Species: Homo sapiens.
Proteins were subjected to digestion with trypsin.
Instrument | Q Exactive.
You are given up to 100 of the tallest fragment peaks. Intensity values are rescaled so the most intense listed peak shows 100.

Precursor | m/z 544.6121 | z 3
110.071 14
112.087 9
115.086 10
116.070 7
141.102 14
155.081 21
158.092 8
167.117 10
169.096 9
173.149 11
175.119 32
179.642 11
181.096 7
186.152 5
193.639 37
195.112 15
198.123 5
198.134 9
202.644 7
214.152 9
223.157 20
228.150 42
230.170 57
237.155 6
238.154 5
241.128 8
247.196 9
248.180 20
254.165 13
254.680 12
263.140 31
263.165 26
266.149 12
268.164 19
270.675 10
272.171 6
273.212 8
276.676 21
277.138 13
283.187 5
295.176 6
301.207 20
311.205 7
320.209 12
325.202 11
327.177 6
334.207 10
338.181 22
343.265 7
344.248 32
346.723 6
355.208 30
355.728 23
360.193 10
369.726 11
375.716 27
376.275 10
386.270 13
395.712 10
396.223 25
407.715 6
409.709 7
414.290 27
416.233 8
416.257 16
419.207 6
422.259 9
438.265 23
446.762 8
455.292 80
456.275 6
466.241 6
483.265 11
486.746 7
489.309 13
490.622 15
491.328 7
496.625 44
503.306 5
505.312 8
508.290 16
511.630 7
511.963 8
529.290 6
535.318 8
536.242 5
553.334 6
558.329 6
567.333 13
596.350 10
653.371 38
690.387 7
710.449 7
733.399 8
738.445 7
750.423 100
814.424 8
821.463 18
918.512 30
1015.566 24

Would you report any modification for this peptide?
Yes, as follows: a TMT 6/10/11-plex tag on the N-terminus, phosphorylation on S2 and oxidation on M11.

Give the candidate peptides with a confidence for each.
[TMT6plex]-RS[Phospho]PPAPGLQPM[Oxidation]R - secure, 99%

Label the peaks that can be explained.
  112.087 imm. R-NH3
  158.092 y1-NH3
  175.119 y1
  193.639 b1++
  228.150 b2-H3PO4++
  230.170 whole tag
  266.149 internal PPA
  268.164 internal PGL
  276.676 b3-H3PO4++
  277.138 b2++
  325.202 b4-H3PO4++
  355.208 y3-CH4SO
  375.716 y7-CH4SO++
  386.270 b1
  396.223 internal PGLQ
  407.715 y7++
  409.709 b5++
  419.207 y3
  455.292 b2-H3PO4
  483.265 y4-CH4SO
  486.746 b7++
  536.242 b2-NH3
  558.329 b9-H3PO4++
  596.350 y5-CH4SO
  653.371 y6-CH4SO
  750.423 y7-CH4SO
  814.424 y7
  821.463 y8-CH4SO
  918.512 y9-CH4SO
  1015.566 y10-CH4SO

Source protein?
Fos-related antigen 2 (FOSL2, P15408), residues 199 to 210.